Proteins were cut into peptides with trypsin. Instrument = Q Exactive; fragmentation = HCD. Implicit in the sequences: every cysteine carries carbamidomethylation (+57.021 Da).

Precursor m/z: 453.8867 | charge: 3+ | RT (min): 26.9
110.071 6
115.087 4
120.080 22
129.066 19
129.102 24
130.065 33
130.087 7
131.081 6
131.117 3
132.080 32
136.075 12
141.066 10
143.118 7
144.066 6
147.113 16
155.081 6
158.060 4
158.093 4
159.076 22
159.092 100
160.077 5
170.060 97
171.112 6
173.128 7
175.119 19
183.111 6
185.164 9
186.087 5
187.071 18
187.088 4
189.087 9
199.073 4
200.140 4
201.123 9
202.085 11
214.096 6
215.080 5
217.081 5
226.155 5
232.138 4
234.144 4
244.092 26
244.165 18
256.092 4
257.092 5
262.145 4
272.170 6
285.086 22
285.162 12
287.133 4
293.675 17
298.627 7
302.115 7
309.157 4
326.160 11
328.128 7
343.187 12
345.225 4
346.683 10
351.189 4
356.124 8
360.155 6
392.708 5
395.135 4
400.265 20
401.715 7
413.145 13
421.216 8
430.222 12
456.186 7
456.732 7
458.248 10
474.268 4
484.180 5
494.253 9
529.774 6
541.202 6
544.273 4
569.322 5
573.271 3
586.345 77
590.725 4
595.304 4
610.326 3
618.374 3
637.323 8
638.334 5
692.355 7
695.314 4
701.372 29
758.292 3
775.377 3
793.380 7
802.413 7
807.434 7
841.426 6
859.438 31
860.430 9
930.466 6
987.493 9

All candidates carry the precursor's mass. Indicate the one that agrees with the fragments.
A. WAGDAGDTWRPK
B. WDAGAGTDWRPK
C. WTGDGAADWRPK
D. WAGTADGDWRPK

Which one? B, WDAGAGTDWRPK.

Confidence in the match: 0.99
Fragment assignments: 129.102 y1-18 | 130.087 y1-17 | 147.113 y1 | 159.092 imm(W) | 186.087 int GAG | 226.155 y2-18 | 244.092 int DAG | 244.165 y2 | 285.162 y4-17(2+) | 287.133 int GAGT | 293.675 y4(2+) | 302.115 b2 | 351.189 y5(2+) | 392.708 y6-18(2+) | 400.265 y3 | 401.715 y6(2+) | 421.216 y7-18(2+) | 430.222 y7(2+) | 456.732 y8-18(2+) | 494.253 y9(2+) | 529.774 y10(2+) | 569.322 y4-17 | 586.345 y4 | 701.372 y5 | 802.413 y6 | 841.426 y7-18 | 859.438 y7 | 930.466 y8 | 987.493 y9